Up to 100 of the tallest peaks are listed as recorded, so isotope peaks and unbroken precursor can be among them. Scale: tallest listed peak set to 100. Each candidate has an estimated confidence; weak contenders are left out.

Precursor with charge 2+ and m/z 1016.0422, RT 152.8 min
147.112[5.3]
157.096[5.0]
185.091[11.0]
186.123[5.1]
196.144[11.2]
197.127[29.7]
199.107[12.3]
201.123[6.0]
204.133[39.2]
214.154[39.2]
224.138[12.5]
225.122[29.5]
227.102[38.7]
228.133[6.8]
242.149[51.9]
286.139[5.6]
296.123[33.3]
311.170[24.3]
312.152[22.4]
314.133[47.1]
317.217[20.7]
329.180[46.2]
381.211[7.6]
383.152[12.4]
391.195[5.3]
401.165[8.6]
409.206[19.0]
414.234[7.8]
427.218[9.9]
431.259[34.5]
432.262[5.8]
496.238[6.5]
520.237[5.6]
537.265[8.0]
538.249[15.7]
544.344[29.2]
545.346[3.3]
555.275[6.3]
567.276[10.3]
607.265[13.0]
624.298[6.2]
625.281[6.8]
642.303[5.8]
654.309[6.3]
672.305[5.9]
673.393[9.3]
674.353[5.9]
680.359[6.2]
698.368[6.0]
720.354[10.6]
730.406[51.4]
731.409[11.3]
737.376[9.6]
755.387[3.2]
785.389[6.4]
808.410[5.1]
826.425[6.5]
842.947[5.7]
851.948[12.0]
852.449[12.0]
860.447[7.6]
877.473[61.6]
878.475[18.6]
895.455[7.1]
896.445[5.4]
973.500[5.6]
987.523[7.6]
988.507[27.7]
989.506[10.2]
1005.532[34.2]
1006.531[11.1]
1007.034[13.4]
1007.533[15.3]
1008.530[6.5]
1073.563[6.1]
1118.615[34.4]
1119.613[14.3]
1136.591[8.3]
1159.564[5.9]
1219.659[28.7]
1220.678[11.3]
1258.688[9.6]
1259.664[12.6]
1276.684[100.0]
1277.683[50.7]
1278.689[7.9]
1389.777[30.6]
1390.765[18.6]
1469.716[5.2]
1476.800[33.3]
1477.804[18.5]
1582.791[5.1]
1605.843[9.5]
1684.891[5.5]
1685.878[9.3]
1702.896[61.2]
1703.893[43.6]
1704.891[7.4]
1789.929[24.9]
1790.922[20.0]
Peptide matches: {"QLSPESLGTLQFGELNLGK": "99%"}
Modified residues: none | Calculated mass: 2030.0684 Da | Precursor mass error: +0.7 ppm | Explained intensity: 84% | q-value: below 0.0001 | Precursor neutral mass: 2030.070 Da | Order not shown by the fragments: Q1-L2, G13-E14
Matched peaks:
y1: 147.112
y2: 204.133
y3: 317.217
y4: 431.259
y5: 544.344
y7: 730.406
y8: 877.473
y9: 1005.532
y10: 1118.615
y11: 1219.659
y12: 1276.684
y13: 1389.777
y14: 1476.800
y15: 1605.843
y16: 1702.896
y16^2+: 851.948
y17: 1789.929
b2: 242.149
b3: 329.180
b5: 555.275
b6: 642.303
b7: 755.387
y2-H2O: 186.123
y4-NH3: 414.234
y8-NH3: 860.447
y9-H2O: 987.523
y9-NH3: 988.507
y12-NH3: 1259.664
y16-H2O: 1684.891
y16-NH3: 1685.878
y16-H2O^2+: 842.947
b2-H2O: 224.138
b2-NH3: 225.122
b3-H2O: 311.170
b3-NH3: 312.152
b4-NH3: 409.206
b5-H2O: 537.265
b5-NH3: 538.249
b6-H2O: 624.298
b6-NH3: 625.281
b7-H2O: 737.376
b11-H2O: 1136.591
b14-H2O: 1469.716
b15-H2O: 1582.791
a2: 214.154
SP-CO internal: 157.096
SP internal: 185.091
PE-CO internal: 199.107
LS internal: 201.123
PE internal: 227.102
LN internal: 228.133
SPE-H2O internal: 296.123
SPE internal: 314.133
SPES internal: 401.165
LSPE internal: 427.218
y4 M+1: 432.262
y5 M+1: 545.346
y7 M+1: 731.409
y16^2+ M+1: 852.449
y8 M+1: 878.475
y9-NH3 M+1: 989.506
y9 M+1: 1006.531
y10 M+1: 1119.613
y12 M+1: 1277.683
y12 M+2: 1278.689
y14 M+1: 1477.804
y16 M+1: 1703.893
y16 M+2: 1704.891
y17 M+1: 1790.922

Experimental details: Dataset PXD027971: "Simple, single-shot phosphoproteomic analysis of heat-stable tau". The study's record names Macaca mulatta and Rattus norvegicus. Sample conditions: material: dorsolateral prefrontal cortex; time: 19.5 years of age; age group: aged, low tau phosphorylation; extract: heat-stable fraction, total lysate (unenriched). Protease for the digest: trypsin. The peptides were measured on Q Exactive.